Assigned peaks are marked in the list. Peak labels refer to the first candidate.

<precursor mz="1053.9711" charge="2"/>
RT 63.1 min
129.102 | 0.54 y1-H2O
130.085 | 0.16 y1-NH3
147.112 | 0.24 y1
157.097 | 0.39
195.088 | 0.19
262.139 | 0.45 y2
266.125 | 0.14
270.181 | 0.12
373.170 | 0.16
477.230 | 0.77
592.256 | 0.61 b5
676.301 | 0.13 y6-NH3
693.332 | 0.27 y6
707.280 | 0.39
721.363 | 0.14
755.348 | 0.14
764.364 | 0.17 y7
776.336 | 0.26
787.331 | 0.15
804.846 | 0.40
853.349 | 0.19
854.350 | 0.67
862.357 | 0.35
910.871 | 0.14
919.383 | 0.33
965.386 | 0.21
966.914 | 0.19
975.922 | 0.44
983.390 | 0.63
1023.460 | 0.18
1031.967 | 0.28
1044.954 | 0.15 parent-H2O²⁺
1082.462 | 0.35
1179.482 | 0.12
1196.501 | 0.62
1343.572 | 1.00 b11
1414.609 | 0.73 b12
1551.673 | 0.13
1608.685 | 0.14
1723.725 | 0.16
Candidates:
* GLC(cam)FNPM(ox)KS(ph)VLASASWDK | long shot
Neutral mass: 2105.928 Da

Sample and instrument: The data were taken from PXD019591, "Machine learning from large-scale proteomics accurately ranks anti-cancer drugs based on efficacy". The sample is from Homo sapiens. Protease used: trypsin. Measurements were performed with Q Exactive Plus as the instrument.